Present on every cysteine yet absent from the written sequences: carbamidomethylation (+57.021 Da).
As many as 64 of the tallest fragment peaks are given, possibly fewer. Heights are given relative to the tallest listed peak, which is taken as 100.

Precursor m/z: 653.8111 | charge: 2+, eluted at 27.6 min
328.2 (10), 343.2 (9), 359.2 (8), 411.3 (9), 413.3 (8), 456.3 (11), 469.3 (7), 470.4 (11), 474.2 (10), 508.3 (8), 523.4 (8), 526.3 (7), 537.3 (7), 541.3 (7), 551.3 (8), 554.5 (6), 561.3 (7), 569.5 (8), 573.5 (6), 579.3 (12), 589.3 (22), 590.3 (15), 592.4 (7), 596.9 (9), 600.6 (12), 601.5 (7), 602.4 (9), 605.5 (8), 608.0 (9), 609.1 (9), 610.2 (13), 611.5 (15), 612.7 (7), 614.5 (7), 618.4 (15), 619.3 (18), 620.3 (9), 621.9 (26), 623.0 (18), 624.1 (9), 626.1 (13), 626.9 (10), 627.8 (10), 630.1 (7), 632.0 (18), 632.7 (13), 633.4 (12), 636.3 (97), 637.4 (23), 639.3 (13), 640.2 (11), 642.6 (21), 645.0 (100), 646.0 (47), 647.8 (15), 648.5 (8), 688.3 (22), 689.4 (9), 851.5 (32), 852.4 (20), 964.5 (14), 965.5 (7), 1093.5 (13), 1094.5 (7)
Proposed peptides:
1) VNELYVDDPDK (very high)
Mods: none
Chemical formula: C57H87N13O22
Error: -0.9 ppm
Share of listed intensity explained: 33%
Cleavages seen: 7 of 10
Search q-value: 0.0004
Order not shown by the fragments: V1-N2, P9-K11
Matched peaks: b3 (343.2), y3 (359.2), b4 (456.3), y4 (474.2), y5 (589.3), b5 (619.3), b5 isotope (620.3), precursor-H2O++ (645.0), y6 (688.3), y6 isotope (689.4), y7 (851.5), y7 isotope (852.4), y8 (964.5), y8 isotope (965.5), y9 (1093.5), y9 isotope (1094.5)

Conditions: Sample conditions: run type: standard; material: synthetic tryptic peptide pool. Data were collected with CID fragmentation on Orbitrap Fusion ETD. Fragment m/z values are accurate only to about 0.5. The peptides are synthetic standards.